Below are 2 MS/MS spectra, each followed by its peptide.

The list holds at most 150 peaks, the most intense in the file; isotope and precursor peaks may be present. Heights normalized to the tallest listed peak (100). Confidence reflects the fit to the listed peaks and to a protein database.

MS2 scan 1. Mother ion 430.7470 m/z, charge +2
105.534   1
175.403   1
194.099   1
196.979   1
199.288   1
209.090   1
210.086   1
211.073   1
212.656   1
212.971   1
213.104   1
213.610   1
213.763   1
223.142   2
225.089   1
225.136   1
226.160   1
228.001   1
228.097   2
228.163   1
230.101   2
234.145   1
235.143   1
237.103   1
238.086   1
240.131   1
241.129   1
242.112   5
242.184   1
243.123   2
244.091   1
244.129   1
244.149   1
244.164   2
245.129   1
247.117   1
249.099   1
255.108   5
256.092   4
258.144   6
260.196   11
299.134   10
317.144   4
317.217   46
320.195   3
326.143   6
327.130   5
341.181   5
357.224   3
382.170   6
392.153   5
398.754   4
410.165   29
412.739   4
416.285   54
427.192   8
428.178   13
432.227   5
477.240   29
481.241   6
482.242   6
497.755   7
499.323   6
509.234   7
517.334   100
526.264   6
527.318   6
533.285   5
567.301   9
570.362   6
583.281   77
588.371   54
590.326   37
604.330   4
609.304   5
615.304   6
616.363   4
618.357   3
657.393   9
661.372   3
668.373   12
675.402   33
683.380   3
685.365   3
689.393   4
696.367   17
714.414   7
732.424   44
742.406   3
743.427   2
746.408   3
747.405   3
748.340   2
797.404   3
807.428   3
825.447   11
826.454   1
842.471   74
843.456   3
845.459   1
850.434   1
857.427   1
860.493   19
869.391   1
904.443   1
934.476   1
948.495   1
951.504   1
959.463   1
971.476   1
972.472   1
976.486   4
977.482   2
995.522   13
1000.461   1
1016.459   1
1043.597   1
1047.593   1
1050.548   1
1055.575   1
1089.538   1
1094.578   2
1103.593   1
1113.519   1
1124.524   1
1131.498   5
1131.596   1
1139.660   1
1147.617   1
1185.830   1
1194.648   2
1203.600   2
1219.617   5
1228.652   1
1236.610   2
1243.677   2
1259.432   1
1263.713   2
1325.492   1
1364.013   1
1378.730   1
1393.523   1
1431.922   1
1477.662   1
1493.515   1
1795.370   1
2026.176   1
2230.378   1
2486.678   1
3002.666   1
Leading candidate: QGSATVGLK (99%)
Elemental formula: C36H65N11O13
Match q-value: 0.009
Neutral mass: 859.479 Da
Annotated peaks:
242.184	y2-H2O
255.108	b3-H2O
256.092	b3-NH3
258.144	int. TVG
260.196	y2
317.144	int. GSAT
317.217	y3
326.143	b4-H2O
327.130	b4-NH3
416.285	y4
427.192	b5-H2O
428.178	b5-NH3
499.323	y5-H2O
517.334	y5
526.264	b6-H2O
570.362	y6-H2O
583.281	b7-H2O
588.371	y6
657.393	y7-H2O
675.402	y7
696.367	b8-H2O
714.414	y8-H2O
732.424	y8

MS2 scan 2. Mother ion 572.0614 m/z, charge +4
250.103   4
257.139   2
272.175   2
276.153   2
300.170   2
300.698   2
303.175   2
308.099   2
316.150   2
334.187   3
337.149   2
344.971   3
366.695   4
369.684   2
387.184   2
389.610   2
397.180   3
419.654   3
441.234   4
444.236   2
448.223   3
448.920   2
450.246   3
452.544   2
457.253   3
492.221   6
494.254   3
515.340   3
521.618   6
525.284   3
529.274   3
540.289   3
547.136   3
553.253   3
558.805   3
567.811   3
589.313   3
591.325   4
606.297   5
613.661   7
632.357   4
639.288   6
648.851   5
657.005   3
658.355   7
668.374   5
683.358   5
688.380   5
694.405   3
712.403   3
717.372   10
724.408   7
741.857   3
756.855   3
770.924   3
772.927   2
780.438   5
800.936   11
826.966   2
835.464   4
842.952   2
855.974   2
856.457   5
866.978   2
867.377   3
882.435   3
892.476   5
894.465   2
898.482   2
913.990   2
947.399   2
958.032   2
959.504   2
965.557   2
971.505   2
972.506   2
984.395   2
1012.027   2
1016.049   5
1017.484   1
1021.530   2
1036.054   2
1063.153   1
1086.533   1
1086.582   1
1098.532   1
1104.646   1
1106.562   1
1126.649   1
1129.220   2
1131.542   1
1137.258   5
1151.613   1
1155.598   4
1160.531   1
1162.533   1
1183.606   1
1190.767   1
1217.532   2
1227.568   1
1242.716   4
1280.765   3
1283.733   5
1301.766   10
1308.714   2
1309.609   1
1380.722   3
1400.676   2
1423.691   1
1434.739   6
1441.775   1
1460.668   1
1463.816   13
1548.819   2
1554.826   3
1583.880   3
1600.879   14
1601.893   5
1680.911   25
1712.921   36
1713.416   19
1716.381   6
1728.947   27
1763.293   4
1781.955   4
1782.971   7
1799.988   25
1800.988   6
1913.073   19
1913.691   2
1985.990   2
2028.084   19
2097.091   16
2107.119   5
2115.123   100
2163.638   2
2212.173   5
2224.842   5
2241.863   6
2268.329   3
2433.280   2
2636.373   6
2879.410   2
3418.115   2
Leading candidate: GISDLAQHYLMRANVTAIRR (90%)
Elemental formula: C98H165N33O28S
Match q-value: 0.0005
Neutral mass: 2284.216 Da
Annotated peaks:
316.150	int. ISD
387.184	int. SDLA
450.246	int. LAQH
515.340	y4
567.811	p-NH3 4+
606.297	b11-H2O 2+
800.936	y13 2+
855.974	y14-H2O 2+
856.457	y14-NH3 2+
1283.733	y11-NH3
1463.816	y12
1583.880	y13-NH3
1600.879	y13
1601.893	y13 M+1
1728.947	y14
1781.955	y15-H2O
1782.971	y15-NH3
1799.988	y15
1800.988	y15 M+1
1913.073	y16
2028.084	y17
2097.091	y18-H2O
2115.123	y18

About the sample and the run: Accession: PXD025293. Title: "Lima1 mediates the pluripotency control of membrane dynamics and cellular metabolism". This one is from Mus musculus. For digestion, trypsin was used. Instrument: timsTOF Pro. Where isotope peaks gave a fragment's charge, it was converted to its singly charged m/z.